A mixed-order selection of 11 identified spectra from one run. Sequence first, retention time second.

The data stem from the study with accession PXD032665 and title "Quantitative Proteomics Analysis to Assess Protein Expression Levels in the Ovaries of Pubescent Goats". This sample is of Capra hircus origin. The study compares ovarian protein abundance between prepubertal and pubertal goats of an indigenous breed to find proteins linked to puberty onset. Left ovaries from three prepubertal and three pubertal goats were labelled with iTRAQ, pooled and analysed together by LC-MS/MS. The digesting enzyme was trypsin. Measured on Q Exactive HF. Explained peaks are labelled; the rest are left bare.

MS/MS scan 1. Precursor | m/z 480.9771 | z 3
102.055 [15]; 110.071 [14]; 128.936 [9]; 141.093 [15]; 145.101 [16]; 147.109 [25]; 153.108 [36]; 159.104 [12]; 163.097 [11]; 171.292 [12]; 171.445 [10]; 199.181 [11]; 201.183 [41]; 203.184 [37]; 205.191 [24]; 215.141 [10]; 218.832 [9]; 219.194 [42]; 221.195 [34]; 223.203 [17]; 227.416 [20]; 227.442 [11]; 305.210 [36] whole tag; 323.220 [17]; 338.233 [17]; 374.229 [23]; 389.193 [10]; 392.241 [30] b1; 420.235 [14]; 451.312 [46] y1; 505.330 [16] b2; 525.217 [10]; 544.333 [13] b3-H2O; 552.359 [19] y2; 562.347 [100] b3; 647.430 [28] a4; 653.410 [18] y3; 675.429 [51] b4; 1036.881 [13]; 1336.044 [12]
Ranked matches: {"(itraq8)-SLGLLTTK(itraq8)": "99%"}
Retention time: 41.9 min

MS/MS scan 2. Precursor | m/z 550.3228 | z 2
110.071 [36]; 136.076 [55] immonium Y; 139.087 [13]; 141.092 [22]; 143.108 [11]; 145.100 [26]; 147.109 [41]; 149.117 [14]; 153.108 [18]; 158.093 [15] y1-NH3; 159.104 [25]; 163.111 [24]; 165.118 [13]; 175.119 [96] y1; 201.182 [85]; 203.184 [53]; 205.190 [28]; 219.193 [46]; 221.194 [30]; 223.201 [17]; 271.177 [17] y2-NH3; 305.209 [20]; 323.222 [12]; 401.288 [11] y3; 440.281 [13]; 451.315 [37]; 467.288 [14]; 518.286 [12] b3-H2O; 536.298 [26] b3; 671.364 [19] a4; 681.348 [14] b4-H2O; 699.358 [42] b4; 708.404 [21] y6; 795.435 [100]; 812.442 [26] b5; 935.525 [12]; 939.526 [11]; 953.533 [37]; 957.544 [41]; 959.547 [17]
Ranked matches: {"(itraq8)-SGSYLIR": "98%"}
Retention time: 31.2 min

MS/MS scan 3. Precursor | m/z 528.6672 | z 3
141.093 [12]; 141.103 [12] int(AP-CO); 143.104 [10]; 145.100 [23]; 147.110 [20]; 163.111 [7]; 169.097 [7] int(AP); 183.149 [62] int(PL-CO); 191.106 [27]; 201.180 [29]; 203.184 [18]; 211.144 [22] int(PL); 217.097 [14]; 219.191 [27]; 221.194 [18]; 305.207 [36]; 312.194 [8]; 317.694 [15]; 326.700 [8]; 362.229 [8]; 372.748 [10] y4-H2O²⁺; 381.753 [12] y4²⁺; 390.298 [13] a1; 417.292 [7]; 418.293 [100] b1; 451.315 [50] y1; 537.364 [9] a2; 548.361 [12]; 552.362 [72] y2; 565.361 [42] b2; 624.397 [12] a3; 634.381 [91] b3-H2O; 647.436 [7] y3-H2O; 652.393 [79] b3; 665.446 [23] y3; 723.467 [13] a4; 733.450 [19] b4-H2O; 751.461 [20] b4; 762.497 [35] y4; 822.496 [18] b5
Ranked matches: {"(itraq8)-IFSVAPLTK(itraq8)": "99%"}
Retention time: 51.7 min

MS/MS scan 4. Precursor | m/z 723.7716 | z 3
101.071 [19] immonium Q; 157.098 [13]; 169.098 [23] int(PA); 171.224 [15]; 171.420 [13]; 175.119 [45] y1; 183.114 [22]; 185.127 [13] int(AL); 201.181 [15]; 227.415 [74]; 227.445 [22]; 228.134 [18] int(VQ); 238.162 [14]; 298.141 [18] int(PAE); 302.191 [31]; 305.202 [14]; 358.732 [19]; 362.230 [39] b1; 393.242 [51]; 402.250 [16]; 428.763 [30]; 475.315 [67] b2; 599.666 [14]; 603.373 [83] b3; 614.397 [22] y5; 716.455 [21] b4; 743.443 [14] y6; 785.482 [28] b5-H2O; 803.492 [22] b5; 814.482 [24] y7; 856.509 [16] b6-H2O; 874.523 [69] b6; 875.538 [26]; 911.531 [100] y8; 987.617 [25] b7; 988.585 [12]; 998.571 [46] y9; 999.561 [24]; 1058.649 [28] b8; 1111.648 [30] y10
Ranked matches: {"(itraq8)-GLQLSALALSPAEVQVLR": "90%"}
Retention time: 57.4 min

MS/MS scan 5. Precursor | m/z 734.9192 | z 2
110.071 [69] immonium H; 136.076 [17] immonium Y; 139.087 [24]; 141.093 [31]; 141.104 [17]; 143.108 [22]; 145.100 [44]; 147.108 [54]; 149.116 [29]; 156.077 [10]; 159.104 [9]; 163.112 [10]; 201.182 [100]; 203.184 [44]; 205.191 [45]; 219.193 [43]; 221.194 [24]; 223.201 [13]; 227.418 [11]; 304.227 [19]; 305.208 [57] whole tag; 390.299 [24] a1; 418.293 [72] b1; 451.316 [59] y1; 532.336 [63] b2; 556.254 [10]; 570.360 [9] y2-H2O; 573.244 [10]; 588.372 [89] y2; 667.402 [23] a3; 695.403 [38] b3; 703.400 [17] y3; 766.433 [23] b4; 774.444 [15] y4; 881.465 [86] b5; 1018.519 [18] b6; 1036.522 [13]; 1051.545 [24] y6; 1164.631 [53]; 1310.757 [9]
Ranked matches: {"(itraq8)-INYADHK(itraq8)": "99%"}
Retention time: 26.3 min

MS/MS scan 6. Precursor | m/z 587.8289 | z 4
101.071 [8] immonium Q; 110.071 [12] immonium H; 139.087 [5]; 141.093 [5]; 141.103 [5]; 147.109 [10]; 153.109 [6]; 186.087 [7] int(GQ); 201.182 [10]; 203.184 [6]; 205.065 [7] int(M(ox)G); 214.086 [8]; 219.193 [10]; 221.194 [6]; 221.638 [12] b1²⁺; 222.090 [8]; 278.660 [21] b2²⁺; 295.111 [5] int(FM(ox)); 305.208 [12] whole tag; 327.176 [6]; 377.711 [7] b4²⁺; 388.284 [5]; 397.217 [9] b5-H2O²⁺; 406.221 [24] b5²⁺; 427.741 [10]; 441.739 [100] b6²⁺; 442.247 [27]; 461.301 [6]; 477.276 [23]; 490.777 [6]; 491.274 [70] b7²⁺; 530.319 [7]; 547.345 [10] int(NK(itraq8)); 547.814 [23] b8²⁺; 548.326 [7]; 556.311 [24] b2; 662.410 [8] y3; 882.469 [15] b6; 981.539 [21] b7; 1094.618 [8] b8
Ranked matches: {"(itraq8)-HNPTGAVLFM(ox)GQINK(itraq8)P": "99%"}
Retention time: 39.5 min

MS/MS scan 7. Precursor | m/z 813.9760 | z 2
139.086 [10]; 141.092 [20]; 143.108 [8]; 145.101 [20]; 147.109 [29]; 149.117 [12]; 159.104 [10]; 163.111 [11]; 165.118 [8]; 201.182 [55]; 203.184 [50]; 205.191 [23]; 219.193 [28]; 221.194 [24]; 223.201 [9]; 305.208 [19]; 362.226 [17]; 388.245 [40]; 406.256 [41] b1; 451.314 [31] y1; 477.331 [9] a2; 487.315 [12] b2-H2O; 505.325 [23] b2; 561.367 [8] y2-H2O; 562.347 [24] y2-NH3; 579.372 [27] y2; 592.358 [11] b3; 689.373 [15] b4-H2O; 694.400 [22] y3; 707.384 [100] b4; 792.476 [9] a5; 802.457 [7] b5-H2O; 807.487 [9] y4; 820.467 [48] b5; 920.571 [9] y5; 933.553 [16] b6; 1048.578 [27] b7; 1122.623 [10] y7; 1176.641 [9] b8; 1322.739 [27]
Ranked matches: {"(itraq8)-TVSDLIDQK(itraq8)": "99%"}
Retention time: 39.5 min

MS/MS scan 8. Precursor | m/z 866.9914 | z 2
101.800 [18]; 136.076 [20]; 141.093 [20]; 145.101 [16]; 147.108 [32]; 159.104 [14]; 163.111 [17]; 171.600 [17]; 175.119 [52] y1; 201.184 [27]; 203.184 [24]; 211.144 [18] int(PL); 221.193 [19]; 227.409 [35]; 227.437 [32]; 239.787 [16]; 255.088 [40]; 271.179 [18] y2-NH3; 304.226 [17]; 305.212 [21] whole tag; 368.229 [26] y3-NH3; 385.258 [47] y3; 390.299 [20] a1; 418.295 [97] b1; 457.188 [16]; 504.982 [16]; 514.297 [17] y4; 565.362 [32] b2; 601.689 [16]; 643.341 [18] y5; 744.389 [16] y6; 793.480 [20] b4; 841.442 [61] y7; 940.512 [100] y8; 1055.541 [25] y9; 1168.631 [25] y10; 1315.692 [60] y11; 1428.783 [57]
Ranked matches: {"(itraq8)-LFLDVPTEEPLR": "99%"}
Retention time: 54.6 min

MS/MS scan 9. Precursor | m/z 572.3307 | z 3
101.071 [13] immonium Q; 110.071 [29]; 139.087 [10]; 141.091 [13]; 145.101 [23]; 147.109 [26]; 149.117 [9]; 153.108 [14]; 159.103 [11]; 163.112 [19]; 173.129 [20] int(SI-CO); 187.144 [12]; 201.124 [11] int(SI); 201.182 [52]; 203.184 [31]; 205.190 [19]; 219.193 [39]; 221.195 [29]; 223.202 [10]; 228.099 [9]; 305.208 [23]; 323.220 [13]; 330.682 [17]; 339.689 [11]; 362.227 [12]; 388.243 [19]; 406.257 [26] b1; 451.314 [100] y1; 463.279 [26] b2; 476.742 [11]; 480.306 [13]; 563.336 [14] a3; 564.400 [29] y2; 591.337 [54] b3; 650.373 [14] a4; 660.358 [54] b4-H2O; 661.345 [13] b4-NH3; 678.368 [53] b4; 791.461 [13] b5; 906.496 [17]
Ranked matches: {"(itraq8)-TGQSIDSGTIK(itraq8)": "99%"}
Retention time: 29.1 min

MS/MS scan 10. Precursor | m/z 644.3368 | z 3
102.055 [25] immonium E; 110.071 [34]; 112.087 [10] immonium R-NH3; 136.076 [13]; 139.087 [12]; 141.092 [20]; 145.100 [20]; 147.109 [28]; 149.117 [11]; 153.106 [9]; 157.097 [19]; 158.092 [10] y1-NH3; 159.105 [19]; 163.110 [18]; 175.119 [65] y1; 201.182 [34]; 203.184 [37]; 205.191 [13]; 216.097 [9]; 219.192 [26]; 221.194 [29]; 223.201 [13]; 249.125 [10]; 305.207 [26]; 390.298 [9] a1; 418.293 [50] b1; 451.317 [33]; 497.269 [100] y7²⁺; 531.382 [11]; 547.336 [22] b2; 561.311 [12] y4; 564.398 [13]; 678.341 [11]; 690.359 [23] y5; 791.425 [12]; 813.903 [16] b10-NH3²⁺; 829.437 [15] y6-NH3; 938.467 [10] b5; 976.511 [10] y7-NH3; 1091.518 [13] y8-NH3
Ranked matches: {"(itraq8)-IEFEDFREC(cam)LLR": "99%"}
Retention time: 50.8 min

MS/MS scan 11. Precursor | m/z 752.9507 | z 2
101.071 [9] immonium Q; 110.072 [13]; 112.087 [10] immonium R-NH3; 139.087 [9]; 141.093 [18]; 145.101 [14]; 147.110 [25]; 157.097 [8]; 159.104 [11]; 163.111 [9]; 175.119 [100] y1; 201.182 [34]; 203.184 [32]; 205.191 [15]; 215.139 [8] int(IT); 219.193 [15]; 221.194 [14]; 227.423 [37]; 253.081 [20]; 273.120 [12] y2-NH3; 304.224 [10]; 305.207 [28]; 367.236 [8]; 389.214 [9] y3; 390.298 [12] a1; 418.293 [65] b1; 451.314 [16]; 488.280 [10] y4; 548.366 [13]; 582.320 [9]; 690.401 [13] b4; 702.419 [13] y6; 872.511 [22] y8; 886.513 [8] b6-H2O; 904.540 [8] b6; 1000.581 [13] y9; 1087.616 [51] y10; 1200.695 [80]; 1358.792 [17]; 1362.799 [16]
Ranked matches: {"(itraq8)-LSQGITLVVDR": "99%"}
Retention time: 48.5 min